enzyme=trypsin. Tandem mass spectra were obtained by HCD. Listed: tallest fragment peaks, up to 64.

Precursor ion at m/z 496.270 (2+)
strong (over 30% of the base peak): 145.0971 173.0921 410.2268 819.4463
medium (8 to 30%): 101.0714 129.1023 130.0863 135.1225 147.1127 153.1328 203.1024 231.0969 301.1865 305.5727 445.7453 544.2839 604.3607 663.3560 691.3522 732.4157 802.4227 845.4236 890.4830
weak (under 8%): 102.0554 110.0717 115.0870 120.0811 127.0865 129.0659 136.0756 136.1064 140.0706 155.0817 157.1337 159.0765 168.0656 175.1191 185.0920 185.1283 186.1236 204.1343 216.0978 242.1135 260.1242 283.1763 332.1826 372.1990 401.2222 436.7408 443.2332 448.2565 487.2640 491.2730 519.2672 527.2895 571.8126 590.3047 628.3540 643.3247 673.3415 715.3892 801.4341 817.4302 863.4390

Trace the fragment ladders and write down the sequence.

Precursor (2+) at m/z 496.270: neutral mass 990.525 Da.

From a start of water plus a proton (19.018), the y ions read from the C-terminal end:
y1 147.1127: +128.0949 = K
y2 204.1343: +57.0216 = G
y3 301.1865: +97.0522 = P
y4 448.2565: +147.0700 = F
y5 604.3607: +156.1042 = R
y6 732.4157: +128.0550 = Q
y7 819.4463: +87.0306 = S
y8 890.4830: +71.0367 = A
MH+ minus the last y ion: 101.05 = T

b-ion ladder, read starting at the N-terminus, from a single proton (1.007):
b2 173.0921: +172.0848 = possibly A + T (order not shown)
b3 260.1242: +87.0321 = S
b5 544.2839: +284.1597 = possibly Q + R (order not shown)
b6 691.3522: +147.0683 = F
b8 845.4236: +154.0714 = possibly G + P (order not shown)
From the last b ion to the whole peptide (MH+, less water): 128.10 = K

Peptide match TASQRFPGK; calc. mass 990.525 Da.

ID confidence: almost certain
Assigned peaks: 101.0714: immonium Q | 120.0811: immonium F | 129.1023: y1-H2O | 130.0863: y1-NH3 | 145.0971: a2 | 147.1127: y1 | 155.0817: b2-H2O | 159.0765: int(AS) | 173.0921: b2 | 186.1236: y2-H2O | 204.1343: y2 | 216.0978: int(SQ) | 242.1135: b3-H2O | 260.1242: b3 | 283.1763: y3-H2O | 301.1865: y3 | 372.1990: int(SQR) | 401.2222: y7-H2O++ | 410.2268: y7++ | 436.7408: y8-H2O++ | 443.2332: int(ASQR) | 445.7453: y8++ | 448.2565: y4 | 487.2640: precursor-H2O++ | 519.2672: int(SQRF) | 544.2839: b5 | 604.3607: y5 | 663.3560: a6 | 673.3415: b6-H2O | 691.3522: b6 | 715.3892: y6-NH3 | 732.4157: y6 | 801.4341: y7-H2O | 802.4227: y7-NH3 | 817.4302: a8 | 819.4463: y7 | 845.4236: b8 | 890.4830: y8